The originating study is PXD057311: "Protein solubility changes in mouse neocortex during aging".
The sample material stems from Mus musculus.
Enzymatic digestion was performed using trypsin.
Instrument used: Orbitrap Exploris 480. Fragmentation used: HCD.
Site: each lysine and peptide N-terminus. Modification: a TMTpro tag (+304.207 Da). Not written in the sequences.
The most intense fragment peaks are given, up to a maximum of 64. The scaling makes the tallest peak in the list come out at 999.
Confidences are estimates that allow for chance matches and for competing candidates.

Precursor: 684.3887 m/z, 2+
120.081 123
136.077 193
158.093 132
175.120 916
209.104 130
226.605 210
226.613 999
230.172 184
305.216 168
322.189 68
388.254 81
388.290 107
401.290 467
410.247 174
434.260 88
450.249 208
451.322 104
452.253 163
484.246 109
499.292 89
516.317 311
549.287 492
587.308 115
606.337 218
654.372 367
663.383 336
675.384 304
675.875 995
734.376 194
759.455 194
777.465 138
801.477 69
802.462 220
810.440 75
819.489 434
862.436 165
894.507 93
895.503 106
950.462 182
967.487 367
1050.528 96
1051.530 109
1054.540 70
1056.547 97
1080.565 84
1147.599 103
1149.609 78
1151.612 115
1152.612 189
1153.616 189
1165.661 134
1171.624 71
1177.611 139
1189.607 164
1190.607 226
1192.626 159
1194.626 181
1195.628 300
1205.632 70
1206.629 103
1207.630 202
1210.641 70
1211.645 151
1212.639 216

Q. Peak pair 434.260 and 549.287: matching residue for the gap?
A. The step is 115.027; aspartate (D) has residue mass 115.027 and matches it.

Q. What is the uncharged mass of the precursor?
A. That works out to 1366.763 Da: (m/z − 1.00728) × 2.

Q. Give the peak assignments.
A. 175.120 (y1); 401.290 (y3); 516.317 (y4); 819.489 (y6); 410.247 (y6 2+); 434.260 (b1); 549.287 (b2); 967.487 (b5); 484.246 (b5 2+); 1080.565 (b6); 158.093 (y1-NH3); 499.292 (y4-NH3); 801.477 (y6-H2O); 802.462 (y6-NH3); 950.462 (b5-NH3); 675.384 (prec-H2O 2+); 675.875 (prec-NH3 2+); 120.081 (imm(F)); 305.216 (cleaved tag)

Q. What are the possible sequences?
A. EDFRDLIR
Estimated probability: 99%
Another precursor seems to contribute: M(ox)YSTDDGVQFHAFGR [z=3] - 450.249 (y4); 587.308 (y5); 734.376 (y6); 862.436 (y7)